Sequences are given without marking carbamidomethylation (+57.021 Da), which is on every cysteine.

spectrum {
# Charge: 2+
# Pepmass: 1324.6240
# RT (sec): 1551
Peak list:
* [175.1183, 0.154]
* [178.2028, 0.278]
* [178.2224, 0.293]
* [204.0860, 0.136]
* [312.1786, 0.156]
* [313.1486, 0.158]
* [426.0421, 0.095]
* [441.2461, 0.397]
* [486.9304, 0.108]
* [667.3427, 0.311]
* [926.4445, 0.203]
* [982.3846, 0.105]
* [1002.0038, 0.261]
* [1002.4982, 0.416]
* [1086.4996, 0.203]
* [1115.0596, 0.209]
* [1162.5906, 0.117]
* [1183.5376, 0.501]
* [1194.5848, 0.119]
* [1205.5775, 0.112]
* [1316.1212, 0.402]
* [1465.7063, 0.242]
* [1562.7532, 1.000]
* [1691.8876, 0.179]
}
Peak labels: 175.1183: y1 | 312.1786: y2 | 926.4445: y8 | 1002.0038: y18^2 | 1115.0596: y20^2 | 1086.4996: b10 | 1183.5376: b11 | 1465.7063: b14 | 1562.7532: b15 | 1316.1212: p-NH3^2 | 313.1486: int(PSQ) | 441.2461: int(PSQK) | 667.3427: int(PEPSQK) | 1002.4982: y18^2+i
Assignment: TCSAPEPSQKPPGKPCPGPAYEHR (prob. 0.90)
Mods: only the fixed ones
Molecular formula: C113H174N34O36S2
Calculated monoisotopic mass: 2647.2271 Da
Precursor error: +2.4 ppm
Intensity explained: 75%
Bond coverage: 9 of 23
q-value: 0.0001
Protein: Properdin (CFP, F7CGG5)
Order taken from the database: T1-A4, P5-E6, P7-K10, P12-K14, P17-E22

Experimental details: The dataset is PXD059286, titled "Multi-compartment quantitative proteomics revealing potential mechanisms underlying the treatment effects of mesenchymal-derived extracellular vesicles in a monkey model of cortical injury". The analysed material came from Macaca mulatta. Sample conditions: material: depleted plasma; health: cortical injury of primary motor cortex; time: 14 days after injury (before second infusion). The enzyme used for digestion was trypsin. Mass spectrometer: Orbitrap Fusion Lumos. Fragmentation method: HCD.